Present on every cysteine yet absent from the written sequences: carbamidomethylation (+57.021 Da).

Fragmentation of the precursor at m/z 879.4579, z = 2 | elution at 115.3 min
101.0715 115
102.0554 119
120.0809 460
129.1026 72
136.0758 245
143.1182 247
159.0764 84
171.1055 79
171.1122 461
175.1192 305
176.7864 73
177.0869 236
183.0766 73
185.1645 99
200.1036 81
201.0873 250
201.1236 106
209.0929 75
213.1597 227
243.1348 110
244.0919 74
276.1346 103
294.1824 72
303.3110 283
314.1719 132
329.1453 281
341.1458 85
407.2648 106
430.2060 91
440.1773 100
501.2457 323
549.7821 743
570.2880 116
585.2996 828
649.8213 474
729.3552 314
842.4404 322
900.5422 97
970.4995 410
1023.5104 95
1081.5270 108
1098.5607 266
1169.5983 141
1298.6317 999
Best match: AFGPGADILQQAELAVAS [very high, 99%]
Calculated mass: 1756.8996 Da
Error: +1.0 ppm
Intensity explained: 46%
Bond coverage: 10 of 17
Neutral mass: 1756.901 Da
Specificity: one end was not made by the enzyme
Ion assignments:
mz,ion
177.09,y2
276.13,b3
430.21,b5
501.25,b6
729.36,b8
842.44,b9
970.50,b10
1098.56,b11
1169.60,b12
1298.63,b13
159.08,y2-H2O
1081.53,b11-NH3
244.09,internal GAD
314.17,internal AEL
329.15,internal QAE
341.15,internal PGAD
101.07,immonium Q
102.06,immonium E
120.08,immonium F

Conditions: For digestion, trypsin was used. Measurements were performed with Q Exactive HF as the instrument.